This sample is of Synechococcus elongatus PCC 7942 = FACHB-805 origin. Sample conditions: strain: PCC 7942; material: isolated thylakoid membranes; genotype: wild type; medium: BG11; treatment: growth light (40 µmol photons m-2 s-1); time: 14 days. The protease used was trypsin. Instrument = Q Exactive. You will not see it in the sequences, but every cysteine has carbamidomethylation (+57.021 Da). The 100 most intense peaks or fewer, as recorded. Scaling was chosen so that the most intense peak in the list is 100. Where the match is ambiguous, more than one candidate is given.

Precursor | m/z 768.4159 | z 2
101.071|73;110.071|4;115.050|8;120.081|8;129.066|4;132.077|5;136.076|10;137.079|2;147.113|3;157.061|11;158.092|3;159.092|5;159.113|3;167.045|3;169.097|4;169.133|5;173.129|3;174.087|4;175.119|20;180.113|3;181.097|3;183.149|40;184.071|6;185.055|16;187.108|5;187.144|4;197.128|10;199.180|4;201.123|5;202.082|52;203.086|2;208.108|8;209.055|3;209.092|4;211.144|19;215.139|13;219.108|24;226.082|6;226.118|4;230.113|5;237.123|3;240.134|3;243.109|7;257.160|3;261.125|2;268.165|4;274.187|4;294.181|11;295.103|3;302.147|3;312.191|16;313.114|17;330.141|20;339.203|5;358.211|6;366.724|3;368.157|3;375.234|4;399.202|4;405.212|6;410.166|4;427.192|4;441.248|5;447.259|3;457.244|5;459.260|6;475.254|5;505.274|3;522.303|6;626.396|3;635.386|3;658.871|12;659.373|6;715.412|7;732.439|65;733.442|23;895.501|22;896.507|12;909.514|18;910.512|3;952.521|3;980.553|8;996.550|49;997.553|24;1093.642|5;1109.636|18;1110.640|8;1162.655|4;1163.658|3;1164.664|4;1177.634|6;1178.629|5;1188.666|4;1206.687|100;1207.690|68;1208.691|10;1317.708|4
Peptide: SNQPITYPIFTVR
Posterior probability: 0.99
PTMs: none; Calculated mass: 1534.8144 Da; Cleavages seen: 11 of 12; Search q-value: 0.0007; Protein: Cytochrome b559 subunit beta (psbF, Q8KPP2); Position in protein: 6-18; Taxon: Synechococcus elongatus; Observed mass: 1534.817 Da; Residues the ladder does not order: S1-N2
Fragment assignments:
m/z 101.071: immonium Q
m/z 120.081: immonium F
m/z 136.076: immonium Y
m/z 137.079: immonium Y 13C
m/z 158.092: y1-NH3+
m/z 173.129: internal-TV-CO
m/z 174.087: a2+
m/z 175.119: y1+
m/z 183.149: internal-PI-CO
m/z 184.071: b2-H2O+
m/z 185.055: b2-NH3+
m/z 187.144: internal-IT-CO
m/z 197.128: internal-IT-H2O
m/z 201.123: internal-TV
m/z 202.082: b2+
m/z 203.086: b2+ 13C
m/z 211.144: internal-PI
m/z 215.139: internal-IT
m/z 226.118: internal-QP
m/z 243.109: internal-NQ
m/z 257.160: y2-NH3+
m/z 261.125: internal-YP
m/z 274.187: y2+
m/z 294.181: internal-PIT-H2O
m/z 302.147: a3+
m/z 312.191: internal-PIT
m/z 313.114: b3-NH3+
m/z 330.141: b3+
m/z 339.203: internal-QPI
m/z 358.211: y3-NH3+
m/z 366.724: y6++
m/z 375.234: y3+
m/z 410.166: b4-NH3+
m/z 427.192: b4+
m/z 459.260: internal-PIFT
m/z 475.254: internal-PITY
m/z 505.274: y4-NH3+
m/z 522.303: y4+
m/z 635.386: y5+
m/z 658.871: y11-H2O++
m/z 659.373: y11-H2O++ 13C
m/z 715.412: y6-NH3+
m/z 732.439: y6+
m/z 733.442: y6+ 13C
m/z 895.501: y7+
m/z 896.507: y7+ 13C
m/z 996.550: y8+
m/z 997.553: y8+ 13C
m/z 1109.636: y9+
m/z 1110.640: y9+ 13C
m/z 1188.666: y10-H2O+
m/z 1206.687: y10+
m/z 1207.690: y10+ 13C
m/z 1208.691: y10+ 13C2
m/z 1317.708: y11-NH3+